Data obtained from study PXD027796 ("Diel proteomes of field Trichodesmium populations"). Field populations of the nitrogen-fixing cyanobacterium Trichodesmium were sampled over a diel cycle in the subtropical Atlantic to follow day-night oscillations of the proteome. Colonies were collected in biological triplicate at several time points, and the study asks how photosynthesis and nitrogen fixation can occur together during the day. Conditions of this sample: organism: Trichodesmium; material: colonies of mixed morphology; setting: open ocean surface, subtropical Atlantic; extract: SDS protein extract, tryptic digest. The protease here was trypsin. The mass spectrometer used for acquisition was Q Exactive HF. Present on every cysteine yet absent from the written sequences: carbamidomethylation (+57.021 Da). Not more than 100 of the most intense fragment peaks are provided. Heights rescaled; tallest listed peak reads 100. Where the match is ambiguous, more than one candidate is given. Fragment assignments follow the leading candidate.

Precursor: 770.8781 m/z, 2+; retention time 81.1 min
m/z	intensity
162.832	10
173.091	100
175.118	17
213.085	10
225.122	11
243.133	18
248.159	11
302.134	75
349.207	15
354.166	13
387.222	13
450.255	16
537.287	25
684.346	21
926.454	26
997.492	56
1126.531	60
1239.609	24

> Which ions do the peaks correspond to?
173.091 b2
225.122 int. EL-H2O
243.133 int. EL
248.159 y2
302.134 b3
349.207 y3
450.255 y4
537.287 y5
684.346 y6
926.454 y8
997.492 y9
1126.531 y10
1239.609 y11

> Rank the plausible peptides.
TAELEANQFSTTTK
Confidence: 0.99